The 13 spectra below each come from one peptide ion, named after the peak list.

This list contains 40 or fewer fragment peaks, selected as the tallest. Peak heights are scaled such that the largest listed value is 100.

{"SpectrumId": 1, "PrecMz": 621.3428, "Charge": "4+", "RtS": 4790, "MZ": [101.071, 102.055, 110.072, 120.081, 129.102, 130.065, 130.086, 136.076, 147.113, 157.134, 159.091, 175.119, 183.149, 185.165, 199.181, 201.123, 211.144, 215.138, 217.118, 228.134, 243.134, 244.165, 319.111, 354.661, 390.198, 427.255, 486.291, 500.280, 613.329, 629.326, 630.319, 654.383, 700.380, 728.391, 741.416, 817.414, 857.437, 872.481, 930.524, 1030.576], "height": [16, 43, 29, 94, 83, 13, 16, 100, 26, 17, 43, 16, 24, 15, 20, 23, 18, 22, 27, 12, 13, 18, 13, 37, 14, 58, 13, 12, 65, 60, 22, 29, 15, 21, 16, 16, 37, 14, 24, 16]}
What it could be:
1) RLTEEVELLNQQVDELANLKK [fairly high]
Modified residues: none; Theoretical neutral mass: 2481.3439 Da; Precursor error: -0.7 ppm; Stretches of unproven order: R1-E4, N10-V13, D14-K20
Assignments: 101.071 Q immonium | 102.055 E immonium | 129.102 y1-H2O | 130.086 y1-NH3 | 147.113 y1 | 500.280 b4 | 629.326 b5 | 700.380 y12 2+ | 728.391 b6 | 857.437 b7 | 930.524 y8

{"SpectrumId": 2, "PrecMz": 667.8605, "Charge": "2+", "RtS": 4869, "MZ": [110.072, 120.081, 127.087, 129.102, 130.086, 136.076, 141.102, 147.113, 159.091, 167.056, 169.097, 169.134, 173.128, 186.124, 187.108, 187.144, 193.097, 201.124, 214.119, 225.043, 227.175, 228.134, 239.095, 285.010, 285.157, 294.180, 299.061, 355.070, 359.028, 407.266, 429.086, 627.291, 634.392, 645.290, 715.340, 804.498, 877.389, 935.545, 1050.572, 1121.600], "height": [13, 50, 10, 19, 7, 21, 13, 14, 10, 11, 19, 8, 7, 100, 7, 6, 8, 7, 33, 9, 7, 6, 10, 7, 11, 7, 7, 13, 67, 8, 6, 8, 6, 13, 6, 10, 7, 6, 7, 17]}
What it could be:
1) NVADMGLNILFK [high]
Modified residues: none; Theoretical neutral mass: 1333.7064 Da; Precursor error: +0.0 ppm; Stretches of unproven order: N1-V2, G6-L7, N8-I9
Assignments: 120.081 F immonium | 129.102 y1-H2O | 130.086 y1-NH3 | 147.113 y1 | 186.124 a2 | 214.119 b2 | 227.175 internal IL | 228.134 internal LN | 285.157 b3 | 294.180 y2 | 407.266 y3 | 634.392 y5 | 804.498 y7 | 935.545 y8 | 1050.572 y9 | 1121.600 y10

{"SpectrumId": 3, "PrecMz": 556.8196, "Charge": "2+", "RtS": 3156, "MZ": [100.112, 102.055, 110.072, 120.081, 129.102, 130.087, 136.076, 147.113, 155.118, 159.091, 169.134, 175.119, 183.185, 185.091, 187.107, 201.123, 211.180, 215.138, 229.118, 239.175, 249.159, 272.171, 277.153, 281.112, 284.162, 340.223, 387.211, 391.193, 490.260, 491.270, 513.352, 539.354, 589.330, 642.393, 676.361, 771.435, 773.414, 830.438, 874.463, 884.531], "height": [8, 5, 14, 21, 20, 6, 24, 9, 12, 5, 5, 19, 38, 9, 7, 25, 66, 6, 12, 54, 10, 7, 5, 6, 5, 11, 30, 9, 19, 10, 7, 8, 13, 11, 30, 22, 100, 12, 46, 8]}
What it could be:
1) DLIEELKPR [high]
Modified residues: none; Theoretical neutral mass: 1111.6237 Da; Precursor error: +0.8 ppm; Stretches of unproven order: D1-L2, L6-K7
Assignments: 102.055 E immonium | 175.119 y1 | 201.123 a2 | 229.118 b2 | 272.171 y2 | 513.352 y4 | 642.393 y5 | 771.435 y6

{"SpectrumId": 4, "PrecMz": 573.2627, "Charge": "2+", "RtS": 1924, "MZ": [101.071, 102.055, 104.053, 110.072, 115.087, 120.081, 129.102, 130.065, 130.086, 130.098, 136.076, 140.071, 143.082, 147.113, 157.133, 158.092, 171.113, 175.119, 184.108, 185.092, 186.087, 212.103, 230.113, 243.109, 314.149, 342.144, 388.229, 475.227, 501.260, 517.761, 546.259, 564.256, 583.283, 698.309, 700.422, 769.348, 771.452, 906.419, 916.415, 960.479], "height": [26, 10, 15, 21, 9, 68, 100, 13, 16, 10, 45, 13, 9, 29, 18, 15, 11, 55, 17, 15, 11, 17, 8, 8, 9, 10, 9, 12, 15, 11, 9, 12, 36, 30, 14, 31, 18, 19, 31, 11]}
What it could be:
1) QTFADSSYAR [high]
Modified residues: none; Theoretical neutral mass: 1144.5149 Da; Precursor error: -3.5 ppm; Stretches of unproven order: Q1-T2, S6-A9
Assignments: 101.071 a1 | 120.081 F immonium | 136.076 Y immonium | 158.092 y1-NH3 | 175.119 y1 | 212.103 b2-H2O | 230.113 b2 | 564.256 prec-H2O 2+ | 583.283 y5 | 698.309 y6 | 769.348 y7 | 916.415 y8

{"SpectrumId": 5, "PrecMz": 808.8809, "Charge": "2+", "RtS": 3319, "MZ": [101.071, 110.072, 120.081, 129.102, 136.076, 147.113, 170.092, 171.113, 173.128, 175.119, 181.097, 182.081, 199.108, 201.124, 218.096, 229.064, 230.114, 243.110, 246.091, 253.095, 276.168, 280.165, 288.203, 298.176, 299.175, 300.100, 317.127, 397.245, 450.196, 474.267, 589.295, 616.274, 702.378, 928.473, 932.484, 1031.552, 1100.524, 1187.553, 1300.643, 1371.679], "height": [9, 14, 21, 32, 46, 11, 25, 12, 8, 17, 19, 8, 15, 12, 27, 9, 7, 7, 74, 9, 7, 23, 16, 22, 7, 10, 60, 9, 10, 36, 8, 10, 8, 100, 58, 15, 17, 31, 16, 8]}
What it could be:
1) NMALSGDPELDGEIR [high]
Modified residues: none; Theoretical neutral mass: 1615.7512 Da; Precursor error: -2.4 ppm; Stretches of unproven order: N1-M2, G6-D7, P8-E9, G12-E13
Assignments: 173.128 internal LS-CO | 175.119 y1 | 201.124 internal LS | 218.096 a2 | 229.064 b2-NH3 | 246.091 b2 | 288.203 y2 | 300.100 b3-NH3 | 317.127 b3 | 474.267 y4 | 589.295 y5 | 702.378 y6 | 928.473 y8 | 1100.524 y10 | 1187.553 y11 | 1300.643 y12 | 1371.679 y13

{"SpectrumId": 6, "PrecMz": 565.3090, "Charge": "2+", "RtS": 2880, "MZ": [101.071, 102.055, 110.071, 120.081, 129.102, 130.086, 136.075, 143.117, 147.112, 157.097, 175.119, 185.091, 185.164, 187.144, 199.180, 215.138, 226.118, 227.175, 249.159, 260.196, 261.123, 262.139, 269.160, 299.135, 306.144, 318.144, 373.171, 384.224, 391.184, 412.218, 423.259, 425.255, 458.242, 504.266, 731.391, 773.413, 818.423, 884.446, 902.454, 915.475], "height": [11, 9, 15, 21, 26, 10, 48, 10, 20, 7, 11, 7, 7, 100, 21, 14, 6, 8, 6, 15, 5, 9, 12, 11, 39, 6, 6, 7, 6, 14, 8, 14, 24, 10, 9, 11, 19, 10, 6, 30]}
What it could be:
1) TIPSNLLEDK [high]
Modified residues: none; Theoretical neutral mass: 1128.6027 Da; Precursor error: +0.7 ppm; Stretches of unproven order: T1-I2, N5-L6
Assignments: 102.055 E immonium | 129.102 y1-H2O | 130.086 y1-NH3 | 147.112 y1 | 157.097 internal PS-CO | 185.091 internal PS | 187.144 a2 | 199.180 internal LL-CO | 215.138 b2 | 227.175 internal LL | 262.139 y2 | 299.135 internal PSN | 373.171 y3-H2O | 391.184 y3 | 412.218 internal IPSN | 458.242 y8 2+ | 504.266 y4 | 731.391 y6 | 818.423 y7 | 915.475 y8

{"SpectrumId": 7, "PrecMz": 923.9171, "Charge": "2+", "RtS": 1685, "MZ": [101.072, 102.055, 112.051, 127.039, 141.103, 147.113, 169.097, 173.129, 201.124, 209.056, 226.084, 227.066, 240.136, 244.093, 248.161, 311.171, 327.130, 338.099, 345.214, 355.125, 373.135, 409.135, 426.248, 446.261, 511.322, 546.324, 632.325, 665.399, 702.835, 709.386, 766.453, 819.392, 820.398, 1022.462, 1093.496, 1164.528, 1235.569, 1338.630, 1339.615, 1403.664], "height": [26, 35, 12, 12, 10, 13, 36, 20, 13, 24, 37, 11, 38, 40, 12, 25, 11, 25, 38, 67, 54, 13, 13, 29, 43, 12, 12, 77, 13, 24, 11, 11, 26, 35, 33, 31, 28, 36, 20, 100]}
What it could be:
1) ENEAPAAAASDSTGETPTK [high]
Modified residues: none; Theoretical neutral mass: 1845.8228 Da; Precursor error: -1.7 ppm; Stretches of unproven order: E1-N2, P5-A6, S10-D11, S12-T13, G14-E15
Assignments: 102.055 a1 | 141.103 internal AP-CO | 147.113 y1 | 169.097 internal AP | 226.084 b2-H2O | 227.066 b2-NH3 | 240.136 internal APA | 244.093 b2 | 248.161 y2 | 311.171 internal APAA | 345.214 y3 | 355.125 b3-H2O | 373.135 b3 | 446.261 y4 | 632.325 y6 | 820.398 y8 | 1022.462 y10 | 1093.496 y11 | 1164.528 y12 | 1235.569 y13 | 1403.664 y15

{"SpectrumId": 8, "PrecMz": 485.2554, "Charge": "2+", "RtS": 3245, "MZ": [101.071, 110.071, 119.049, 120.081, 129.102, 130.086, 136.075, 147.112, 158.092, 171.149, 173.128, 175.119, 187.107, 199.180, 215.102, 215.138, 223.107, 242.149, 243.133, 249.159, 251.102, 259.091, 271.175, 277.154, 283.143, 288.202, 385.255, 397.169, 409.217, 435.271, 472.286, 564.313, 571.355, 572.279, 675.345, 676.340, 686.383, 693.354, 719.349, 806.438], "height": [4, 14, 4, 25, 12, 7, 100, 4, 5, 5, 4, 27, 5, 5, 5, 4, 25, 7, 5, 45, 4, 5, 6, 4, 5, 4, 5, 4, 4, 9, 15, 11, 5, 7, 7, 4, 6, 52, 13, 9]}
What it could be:
1) YIEEFLR [high]
Modified residues: none; Theoretical neutral mass: 968.4967 Da; Precursor error: -0.5 ppm; Stretches of unproven order: none
Assignments: 120.081 F immonium | 136.075 Y immonium | 158.092 y1-NH3 | 175.119 y1 | 215.138 internal IE-CO | 243.133 internal IE | 249.159 a2 | 259.091 internal EE | 271.175 y2-NH3 | 277.154 b2 | 288.202 y2 | 435.271 y3 | 564.313 y4 | 675.345 y5-H2O | 693.354 y5 | 806.438 y6

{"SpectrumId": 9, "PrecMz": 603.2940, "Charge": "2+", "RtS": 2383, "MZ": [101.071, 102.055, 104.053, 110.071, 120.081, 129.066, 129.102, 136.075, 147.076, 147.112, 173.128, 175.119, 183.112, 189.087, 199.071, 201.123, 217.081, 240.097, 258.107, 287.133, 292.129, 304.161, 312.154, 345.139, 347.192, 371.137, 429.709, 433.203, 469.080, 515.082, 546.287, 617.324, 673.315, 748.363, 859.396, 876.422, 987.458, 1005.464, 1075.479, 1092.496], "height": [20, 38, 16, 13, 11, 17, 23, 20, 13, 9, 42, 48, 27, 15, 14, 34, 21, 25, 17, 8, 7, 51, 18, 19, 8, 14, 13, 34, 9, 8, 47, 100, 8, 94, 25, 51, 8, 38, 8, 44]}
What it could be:
1) LSEQMALEER [high]
Modified residues: none; Theoretical neutral mass: 1204.5758 Da; Precursor error: -1.9 ppm; Stretches of unproven order: none
Assignments: 101.071 Q immonium | 102.055 E immonium | 104.053 M immonium | 173.128 a2 | 175.119 y1 | 183.112 b2-H2O | 189.087 internal SE-CO | 199.071 internal SE-H2O | 201.123 b2 | 217.081 internal SE | 240.097 internal EQ-H2O | 258.107 internal EQ | 287.133 y2-NH3 | 304.161 y2 | 312.154 b3-H2O | 345.139 internal SEQ | 429.709 y7-H2O 2+ | 433.203 y3 | 546.287 y4 | 617.324 y5 | 748.363 y6 | 859.396 y7-NH3 | 876.422 y7 | 987.458 y8-H2O | 1005.464 y8 | 1075.479 y9-NH3 | 1092.496 y9

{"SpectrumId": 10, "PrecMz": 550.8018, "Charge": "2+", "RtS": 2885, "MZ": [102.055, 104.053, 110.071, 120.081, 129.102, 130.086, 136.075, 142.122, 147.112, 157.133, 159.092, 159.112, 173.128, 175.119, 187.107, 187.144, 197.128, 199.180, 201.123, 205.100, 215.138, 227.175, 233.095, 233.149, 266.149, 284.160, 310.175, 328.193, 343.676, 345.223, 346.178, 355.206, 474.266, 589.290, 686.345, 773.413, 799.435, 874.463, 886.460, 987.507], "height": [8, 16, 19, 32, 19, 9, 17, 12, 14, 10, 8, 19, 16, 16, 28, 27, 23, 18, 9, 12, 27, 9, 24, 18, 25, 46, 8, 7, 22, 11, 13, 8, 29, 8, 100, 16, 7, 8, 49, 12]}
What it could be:
1) LTSLPDELGR [high]
Modified residues: none; Theoretical neutral mass: 1099.5873 Da; Precursor error: +1.6 ppm; Stretches of unproven order: L8-G9
Assignments: 102.055 E immonium | 173.128 internal SL-CO | 175.119 y1 | 187.144 a2 | 197.128 b2-H2O | 201.123 internal SL | 215.138 b2 | 284.160 b3-H2O | 328.193 y3-NH3 | 343.676 y6 2+ | 345.223 y3 | 474.266 y4 | 589.290 y5 | 686.345 y6 | 799.435 y7 | 886.460 y8 | 987.507 y9

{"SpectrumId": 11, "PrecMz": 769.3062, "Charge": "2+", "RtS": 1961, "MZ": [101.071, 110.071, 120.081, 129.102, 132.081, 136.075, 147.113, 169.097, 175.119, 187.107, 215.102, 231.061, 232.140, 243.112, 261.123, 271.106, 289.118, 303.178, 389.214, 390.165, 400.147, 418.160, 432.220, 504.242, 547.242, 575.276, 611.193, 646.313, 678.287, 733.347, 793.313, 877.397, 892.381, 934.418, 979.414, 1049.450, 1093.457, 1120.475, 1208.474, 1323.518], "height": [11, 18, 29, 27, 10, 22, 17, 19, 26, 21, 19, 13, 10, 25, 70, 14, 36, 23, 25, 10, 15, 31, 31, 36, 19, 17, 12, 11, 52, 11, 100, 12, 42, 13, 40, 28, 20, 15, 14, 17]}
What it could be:
1) VDDDNSVDMDEAGR [high]
Modified residues: none; Theoretical neutral mass: 1536.5998 Da; Precursor error: -1.3 ppm; Stretches of unproven order: V1-D2
Assignments: 175.119 y1 | 187.107 a2 | 215.102 b2 | 231.061 internal DD | 232.140 y2 | 303.178 y3 | 432.220 y4 | 547.242 y5 | 678.287 y6 | 793.313 y7 | 892.381 y8 | 979.414 y9 | 1093.457 y10 | 1208.474 y11 | 1323.518 y12

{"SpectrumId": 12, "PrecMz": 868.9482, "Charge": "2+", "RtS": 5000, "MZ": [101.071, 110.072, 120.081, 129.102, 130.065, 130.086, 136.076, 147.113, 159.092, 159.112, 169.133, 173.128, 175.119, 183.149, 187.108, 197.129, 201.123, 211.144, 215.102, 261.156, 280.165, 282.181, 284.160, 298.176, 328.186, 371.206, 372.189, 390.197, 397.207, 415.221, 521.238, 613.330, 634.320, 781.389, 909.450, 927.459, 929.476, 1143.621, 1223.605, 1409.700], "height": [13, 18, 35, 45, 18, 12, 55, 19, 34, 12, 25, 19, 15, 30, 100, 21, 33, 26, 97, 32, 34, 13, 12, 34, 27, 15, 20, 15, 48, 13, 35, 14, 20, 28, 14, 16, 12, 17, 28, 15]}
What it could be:
1) DVLSVSNLQFLMENK [high]
Modified residues: none; Theoretical neutral mass: 1735.8815 Da; Precursor error: +0.2 ppm; Stretches of unproven order: D1-V2, S6-L8
Assignments: 101.071 Q immonium | 120.081 F immonium | 129.102 y1-H2O | 130.086 y1-NH3 | 147.113 y1 | 173.128 internal LS-CO | 187.108 a2 | 201.123 internal LS | 215.102 b2 | 261.156 y2 | 328.186 b3 | 372.189 y3-H2O | 390.197 y3 | 397.207 b4-H2O | 415.221 b4 | 521.238 y4 | 634.320 y5 | 781.389 y6 | 909.450 y7 | 1223.605 y10 | 1409.700 y12

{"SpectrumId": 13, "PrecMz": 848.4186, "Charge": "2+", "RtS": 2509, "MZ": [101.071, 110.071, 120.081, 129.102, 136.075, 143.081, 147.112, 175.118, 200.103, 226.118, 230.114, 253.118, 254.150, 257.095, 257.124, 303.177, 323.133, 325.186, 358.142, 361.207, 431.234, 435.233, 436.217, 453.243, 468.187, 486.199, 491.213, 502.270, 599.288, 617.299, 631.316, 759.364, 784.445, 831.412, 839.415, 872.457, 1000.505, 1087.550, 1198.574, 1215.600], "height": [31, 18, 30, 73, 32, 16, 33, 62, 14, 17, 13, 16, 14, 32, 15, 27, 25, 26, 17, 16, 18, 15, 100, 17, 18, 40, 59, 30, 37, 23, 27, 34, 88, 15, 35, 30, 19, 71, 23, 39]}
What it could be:
1) [Gln->pyro-Glu]-QANALQSQLQEAQQR [fairly high]
Modified residues: cyclisation to pyroglutamate on the N-terminus; Theoretical neutral mass: 1694.8336 Da; Precursor error: -6.5 ppm; Stretches of unproven order: Q1-L5
Assignments: 101.071 Q immonium | 175.118 y1 | 257.124 internal ANA | 303.177 y2 | 431.234 y3 | 502.270 y4 | 631.316 y5 | 759.364 y6 | 839.415 prec-H2O 2+ | 872.457 y7 | 1000.505 y8 | 1087.550 y9 | 1198.574 y10-NH3 | 1215.600 y10

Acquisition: This one is from Drosophila melanogaster. The digesting enzyme was trypsin. Instrument: Q Exactive; fragmentation: HCD.